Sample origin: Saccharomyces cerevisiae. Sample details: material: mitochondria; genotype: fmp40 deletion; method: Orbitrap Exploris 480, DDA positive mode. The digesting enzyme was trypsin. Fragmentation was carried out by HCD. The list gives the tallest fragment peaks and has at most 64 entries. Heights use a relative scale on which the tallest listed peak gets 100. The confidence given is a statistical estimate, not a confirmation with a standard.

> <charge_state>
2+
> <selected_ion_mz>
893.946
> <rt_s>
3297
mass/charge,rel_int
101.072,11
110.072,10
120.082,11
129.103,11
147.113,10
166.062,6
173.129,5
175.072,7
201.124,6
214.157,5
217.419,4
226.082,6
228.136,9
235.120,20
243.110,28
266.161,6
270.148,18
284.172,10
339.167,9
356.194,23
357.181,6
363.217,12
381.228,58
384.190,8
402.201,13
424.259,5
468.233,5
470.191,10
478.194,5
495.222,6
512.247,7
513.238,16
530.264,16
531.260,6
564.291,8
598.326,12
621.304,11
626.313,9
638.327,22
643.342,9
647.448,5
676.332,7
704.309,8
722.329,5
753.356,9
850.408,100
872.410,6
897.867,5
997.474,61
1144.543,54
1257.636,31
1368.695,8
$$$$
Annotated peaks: 101.072 -> imm Q, 110.072 -> imm H, 120.082 -> imm F, 129.103 -> y1-H2O, 147.113 -> y1, 173.129 -> internal SL-CO, 175.072 -> b2, 201.124 -> internal SL, 228.136 -> internal LN, 235.120 -> internal PH, 243.110 -> internal NQ, 266.161 -> y2-H2O, 270.148 -> b3-H2O, 284.172 -> y2, 356.194 -> internal LNQ, 363.217 -> y3-H2O, 381.228 -> y3, 384.190 -> b4-H2O, 402.201 -> b4, 470.191 -> internal PDQE, 512.247 -> b5-H2O, 513.238 -> b5-NH3, 530.264 -> b5, 621.304 -> y5-NH3, 626.313 -> b6-NH3, 638.327 -> y5, 643.342 -> b6, 753.356 -> y6, 850.408 -> y7, 997.474 -> y8, 1144.543 -> y9, 1257.636 -> y10
Candidates:
1) SSLNQLFFPDQEPHK (0.99)
PTMs: none
Intensity explained: 83%
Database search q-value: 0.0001
Taxon: Saccharomyces cerevisiae
Order not fixed by the main ion series: L3-N4, Q11-E12